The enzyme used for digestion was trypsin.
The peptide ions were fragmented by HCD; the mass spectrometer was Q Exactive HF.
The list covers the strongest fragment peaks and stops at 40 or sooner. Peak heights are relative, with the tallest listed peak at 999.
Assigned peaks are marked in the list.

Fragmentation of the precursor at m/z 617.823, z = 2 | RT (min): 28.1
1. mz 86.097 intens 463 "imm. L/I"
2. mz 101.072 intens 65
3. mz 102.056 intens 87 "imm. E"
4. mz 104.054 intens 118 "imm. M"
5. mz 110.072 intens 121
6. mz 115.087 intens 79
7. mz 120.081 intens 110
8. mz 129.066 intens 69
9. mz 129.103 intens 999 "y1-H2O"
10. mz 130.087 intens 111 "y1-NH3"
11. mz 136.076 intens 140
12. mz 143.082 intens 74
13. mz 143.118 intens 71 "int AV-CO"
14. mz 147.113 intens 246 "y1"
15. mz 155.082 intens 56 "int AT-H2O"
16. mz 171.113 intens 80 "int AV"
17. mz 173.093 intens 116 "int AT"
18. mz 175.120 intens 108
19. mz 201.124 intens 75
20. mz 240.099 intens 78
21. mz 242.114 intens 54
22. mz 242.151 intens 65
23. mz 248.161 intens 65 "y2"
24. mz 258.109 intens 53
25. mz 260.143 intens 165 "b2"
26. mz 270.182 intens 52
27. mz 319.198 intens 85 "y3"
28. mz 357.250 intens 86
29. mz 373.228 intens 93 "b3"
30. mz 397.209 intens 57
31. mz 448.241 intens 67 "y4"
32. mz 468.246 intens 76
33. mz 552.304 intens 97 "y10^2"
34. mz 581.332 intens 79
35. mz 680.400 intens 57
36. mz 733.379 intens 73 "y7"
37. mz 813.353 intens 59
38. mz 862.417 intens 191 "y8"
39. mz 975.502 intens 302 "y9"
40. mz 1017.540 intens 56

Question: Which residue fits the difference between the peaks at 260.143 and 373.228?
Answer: With a residue mass of 113.084, leucine or isoleucine (L/I) matches the gap of 113.085.

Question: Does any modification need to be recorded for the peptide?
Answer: No, nothing to report.

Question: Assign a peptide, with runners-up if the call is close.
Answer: MKIEDAVEATK (almost certain, 99%)

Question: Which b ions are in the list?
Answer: b2 and b3.

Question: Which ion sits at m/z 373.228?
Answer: The ion b3 gives the peak at m/z 373.228; it corresponds to the first 3 residues (MKI), charge 1+.